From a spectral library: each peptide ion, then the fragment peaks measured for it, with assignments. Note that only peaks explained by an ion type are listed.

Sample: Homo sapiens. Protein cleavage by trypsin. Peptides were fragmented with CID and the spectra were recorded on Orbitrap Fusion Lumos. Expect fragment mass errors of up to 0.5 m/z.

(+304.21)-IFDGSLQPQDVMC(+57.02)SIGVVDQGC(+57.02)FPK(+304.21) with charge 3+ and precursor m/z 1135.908
418.3 10 b1
451.4 8 y1
548.4 89 y2
549.5 13 y2 13C
680.4 7 b3
695.5 26 y3
696.5 11 y3 13C
706.0 20 y10++
818.3 9 b12++
824.4 5 b5
855.5 15 y4
856.6 5 y4 13C
886.3 9 y13++
898.6 9 b13++
912.5 39 y5
913.5 15 y5 13C
937.6 24 b6
951.6 10 y14++
989.9 40 b15-H2O++
1027.4 22 b16++
1040.5 11 y6
1065.6 100 b7
1066.6 45 b7 13C
1076.4 24 b17++
1155.7 43 y7
1156.7 15 y7 13C
1171.5 54 y18++
1234.9 6 y19++
1254.7 35 y8
1255.8 18 y8 13C
1276.4 25 b21++
1290.8 6 b9
1356.4 12 b22++
1410.8 31 y10
1411.8 23 y10 13C
1421.4 9 y23++
1429.7 14 b23++
1495.0 5 y24++
1504.8 19 b11
1505.8 15 b11 13C
1635.7 16 b12
Reliability: 99%